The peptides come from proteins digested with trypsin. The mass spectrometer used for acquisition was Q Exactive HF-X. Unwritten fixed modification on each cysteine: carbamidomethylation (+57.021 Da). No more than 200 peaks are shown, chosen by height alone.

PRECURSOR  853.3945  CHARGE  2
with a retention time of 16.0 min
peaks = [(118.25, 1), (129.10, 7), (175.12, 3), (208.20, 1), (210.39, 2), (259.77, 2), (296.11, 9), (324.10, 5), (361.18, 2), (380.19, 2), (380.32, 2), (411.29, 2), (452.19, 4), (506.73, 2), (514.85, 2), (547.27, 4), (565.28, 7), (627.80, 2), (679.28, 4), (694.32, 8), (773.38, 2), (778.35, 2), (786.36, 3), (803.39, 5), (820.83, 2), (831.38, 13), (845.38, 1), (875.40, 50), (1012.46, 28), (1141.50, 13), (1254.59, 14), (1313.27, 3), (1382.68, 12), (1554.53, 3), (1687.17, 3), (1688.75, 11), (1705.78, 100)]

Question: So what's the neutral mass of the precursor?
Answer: 1704.774 Da = 2 × (m/z − 1.00728).

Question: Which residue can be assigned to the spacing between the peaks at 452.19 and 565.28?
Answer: The peaks are 113.09 apart, matching leucine or isoleucine (L/I) with residue mass 113.08.

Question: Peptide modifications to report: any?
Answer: No.

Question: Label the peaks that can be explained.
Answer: 175.12 y(1), 296.11 a(2), 324.10 b(2), 361.18 y(3), 380.19 int(LEH), 452.19 b(3), 506.73 y(9)++, 547.27 b(4)-H2O, 565.28 b(4), 627.80 y(11)++, 679.28 y(6), 694.32 b(5), 773.38 y(13)++, 778.35 y(7), 803.39 a(6), 831.38 b(6), 875.40 y(8), 1012.46 y(9), 1141.50 y(10), 1254.59 y(11), 1382.68 y(12), 1705.78 precursor

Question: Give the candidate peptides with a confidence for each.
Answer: {"CYKLEHPVTGCGER": "high"}

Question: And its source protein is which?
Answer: Phospholipase A2 (P00630), residues 128 to 141; it is shared, with other genes numbering 1.

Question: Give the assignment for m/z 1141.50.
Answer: That's y(10) at m/z 1141.50, in other words the last 10 residues (EHPVTGCGER), charge 1+.

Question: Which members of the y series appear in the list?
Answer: y1, y3, y6, y7, y8, y9, y10, y11, y12 and y13.